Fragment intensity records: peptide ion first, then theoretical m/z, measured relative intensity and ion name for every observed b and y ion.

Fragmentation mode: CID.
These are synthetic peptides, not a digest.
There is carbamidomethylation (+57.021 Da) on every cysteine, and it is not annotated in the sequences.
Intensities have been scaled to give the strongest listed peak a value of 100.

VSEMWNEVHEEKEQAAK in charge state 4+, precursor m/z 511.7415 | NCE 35
147.113 1 y1
187.108 8 b2
209.126 1 y4++
218.150 1 y2
225.466 1 y6+++
268.480 1 y7+++
273.648 1 y5++
289.187 1 y3
311.494 1 y8+++
316.150 3 b3
337.695 1 y6++
357.181 1 y9+++
390.203 3 y10+++
402.217 2 y7++
417.246 1 y4
433.218 1 y11+++
447.191 4 b4
466.738 1 y8++
471.232 11 y12+++
500.226 2 b12+++
533.258 29 y13+++
535.267 4 y9++
543.240 1 b13+++
546.288 1 y5
556.745 1 b9++
576.939 46 y14+++
584.801 4 y10++
585.926 1 b14+++
609.605 6 b15+++
619.953 100 y15+++
633.270 2 b5
633.284 2 b16+++
648.963 81 y16+++
649.323 81 y11++
674.383 1 y6
685.788 1 b11++
706.344 7 y12++
747.313 1 b6
749.835 1 b12++
799.384 12 y13++
803.426 1 y7
814.357 1 b13++
864.904 7 y14++
876.356 1 b7
878.386 1 b14++
913.904 1 b15++
929.425 1 y15++
932.468 1 y8
975.424 1 b8
1069.527 1 y9
1370.568 1 b11

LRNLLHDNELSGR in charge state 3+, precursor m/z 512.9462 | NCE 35
160.090 1 y3++
175.119 3 y1
216.632 1 y4++
232.140 2 y2
249.163 1 b4++
270.192 3 b2
281.153 2 y5++
305.705 1 b5++
319.172 17 y3
338.175 5 y6++
374.235 28 b6++
384.235 5 b3
395.688 5 y7++
432.257 100 y4
464.218 46 y8++
488.770 18 b8++
497.319 18 b4
520.760 3 y9++
553.291 46 b9++
561.299 17 y5
577.302 2 y10++
609.833 6 b10++
610.404 80 b5
634.323 6 y11++
653.349 4 b11++
675.342 44 y6
681.860 2 b12++
712.374 1 y12++
747.462 7 b6
790.369 52 y7
862.489 2 b7
927.428 7 y8
976.532 1 b8
1040.512 1 y9
1105.575 1 b9
1153.596 1 y10

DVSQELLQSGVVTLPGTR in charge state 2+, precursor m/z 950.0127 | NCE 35
276.167 1 y2
302.135 1 b3
333.188 1 y3
430.193 100 b4
430.241 100 y4
450.269 1 y9++
493.785 1 y10++
543.325 30 y5
559.236 2 b5
614.356 1 y12++
644.373 59 y6
672.320 5 b6
743.441 38 y7
785.404 11 b7
799.449 2 y15++
842.509 8 y8
842.965 8 y16++
892.499 3 y17++
899.531 20 y9
913.463 9 b8
986.563 21 y10
1000.495 11 b9
1057.516 3 b10
1114.621 15 y11
1156.584 25 b11
1227.706 8 y12
1255.653 35 b12
1340.790 4 y13
1356.701 18 b13
1469.785 43 b14
1469.832 43 y14
1566.837 1 b15
1597.891 1 y15
1623.859 1 b16
1684.923 1 y16
1724.906 1 b17

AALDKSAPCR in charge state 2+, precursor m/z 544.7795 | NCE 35
175.119 2 y1
250.147 1 b5++
256.166 4 b3
329.182 1 b7++
335.150 1 y2
359.687 13 y6++
371.193 17 b4
377.708 1 b8++
417.200 15 y7++
432.202 35 y3
473.742 38 y8++
499.287 10 b5
503.239 34 y4
509.261 14 y9++
586.320 10 b6
590.271 100 y5
657.357 12 b7
718.366 34 y6
754.409 1 b8
833.393 22 y7
914.440 2 b9
946.477 4 y8
1017.515 1 y9